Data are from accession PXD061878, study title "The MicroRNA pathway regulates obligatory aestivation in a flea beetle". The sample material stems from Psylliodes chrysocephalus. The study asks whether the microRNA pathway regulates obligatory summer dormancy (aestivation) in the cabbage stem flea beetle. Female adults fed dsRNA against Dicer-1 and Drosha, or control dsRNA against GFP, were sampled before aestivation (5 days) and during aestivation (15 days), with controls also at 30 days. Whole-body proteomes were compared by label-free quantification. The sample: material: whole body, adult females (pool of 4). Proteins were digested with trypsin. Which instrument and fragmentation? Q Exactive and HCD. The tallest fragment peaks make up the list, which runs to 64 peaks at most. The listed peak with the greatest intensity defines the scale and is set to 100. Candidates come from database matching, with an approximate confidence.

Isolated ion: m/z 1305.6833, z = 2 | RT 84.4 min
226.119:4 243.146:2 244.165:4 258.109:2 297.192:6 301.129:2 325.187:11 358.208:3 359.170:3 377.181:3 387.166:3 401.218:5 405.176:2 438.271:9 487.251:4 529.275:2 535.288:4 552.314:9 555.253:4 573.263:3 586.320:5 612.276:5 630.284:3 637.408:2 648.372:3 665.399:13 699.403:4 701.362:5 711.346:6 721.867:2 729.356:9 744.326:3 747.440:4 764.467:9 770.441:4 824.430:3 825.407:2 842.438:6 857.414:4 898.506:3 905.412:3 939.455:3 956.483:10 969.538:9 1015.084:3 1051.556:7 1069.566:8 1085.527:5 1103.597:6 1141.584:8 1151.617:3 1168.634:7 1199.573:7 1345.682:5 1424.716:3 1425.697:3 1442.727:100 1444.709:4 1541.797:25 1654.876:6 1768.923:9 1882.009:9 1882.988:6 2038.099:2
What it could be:
1) EAGFPAGVLNIVPGFGDAGAALVENPK (99%)
Mods: none; Theoretical neutral mass: 2609.3490 Da; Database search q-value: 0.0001; Protein: Aldehyde dehydrogenase domain-containing protein (PSYICH_LOCUS13986, A0A9P0GKG8); Protein positions: 223-249; Protein's organism: Psylliodes chrysocephalus; Measured neutral mass: 2609.352 Da; Stretches of unproven order: E1-G3, P5-A6, G14-F15, G16-D17, G19-A20, P26-K27
Labelled peaks:
y2 244.165
y3 358.208
y4 487.251
y5 586.320
y6 699.403
y7 770.441
y9 898.506
y10 969.538
y12 1141.584
y14 1345.682
y15 1442.727
y15^2 721.867
y16 1541.797
y17 1654.876
y18 1768.923
y19 1882.009
y21 2038.099
y23^2 1103.597
b3 258.109
b4 405.176
b6 573.263
b7 630.284
b8 729.356
b9 842.438
b10 956.483
b11 1069.566
b12 1168.634
y15-H2O 1424.716
y15-NH3 1425.697
b4-H2O 387.166
b6-H2O 555.253
b7-H2O 612.276
b8-H2O 711.346
b9-H2O 824.430
b10-NH3 939.455
b11-H2O 1051.556
b12-NH3 1151.617
a4 377.181
a8 701.362
internal PAG 226.119
internal PAGV 325.187
internal PGFG 359.170
internal VPGF 401.218
internal PAGVL 438.271
internal PAGVLN 552.314